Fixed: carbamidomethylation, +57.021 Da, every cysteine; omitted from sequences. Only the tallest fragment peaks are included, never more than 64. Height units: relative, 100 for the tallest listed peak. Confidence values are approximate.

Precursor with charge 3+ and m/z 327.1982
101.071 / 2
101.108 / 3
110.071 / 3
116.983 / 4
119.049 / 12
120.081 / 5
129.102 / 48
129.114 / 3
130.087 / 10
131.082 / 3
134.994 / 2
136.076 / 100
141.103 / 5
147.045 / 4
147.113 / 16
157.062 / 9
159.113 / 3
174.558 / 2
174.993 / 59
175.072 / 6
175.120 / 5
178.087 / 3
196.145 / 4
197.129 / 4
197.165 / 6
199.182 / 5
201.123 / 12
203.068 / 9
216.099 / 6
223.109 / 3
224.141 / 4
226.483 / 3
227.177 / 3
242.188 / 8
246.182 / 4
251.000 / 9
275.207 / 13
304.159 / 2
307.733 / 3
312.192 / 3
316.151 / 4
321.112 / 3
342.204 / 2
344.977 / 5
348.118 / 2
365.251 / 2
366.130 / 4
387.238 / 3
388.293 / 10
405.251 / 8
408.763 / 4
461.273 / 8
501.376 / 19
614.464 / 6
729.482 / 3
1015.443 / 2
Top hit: YSDILLKK - almost certain, 99%
Modifications: none
Chemical formula: C46H78N10O13
Calculated mass: 978.5750 Da
Backbone bonds with an ion: 7 of 7
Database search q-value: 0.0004
Protein match: Cell division control protein 53 (CDC53, Q12018)
Species: Saccharomyces cerevisiae
Ions assigned:
101.108  Imm-K
129.102  y1-18
130.087  y1-17
136.076  Imm-Y
147.113  y1
223.109  a2
275.207  y2
307.733  y5^2+
316.151  internal-SDI
342.204  internal-DIL
348.118  b3-18
365.251  y6^2+
366.130  b3
388.293  y3
408.763  y7^2+
501.376  y4
614.464  y5
729.482  y6

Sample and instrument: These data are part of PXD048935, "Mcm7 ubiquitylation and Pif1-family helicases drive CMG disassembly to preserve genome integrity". The biological material was derived from Saccharomyces cerevisiae. The study asks which proteins partner with the F-box protein Dia2 of the SCF-Dia2 ubiquitin ligase in budding yeast, and which partners depend on the Dia2 TPR domain. Protein A-tagged Dia2 or Dia2∆TPR was immunoprecipitated from S-phase cell extracts. Controls were TAP tag alone and TAP-tagged Sld5 of the CMG helicase. Digestion of the proteins employed trypsin. The instrument was Orbitrap Exploris 480.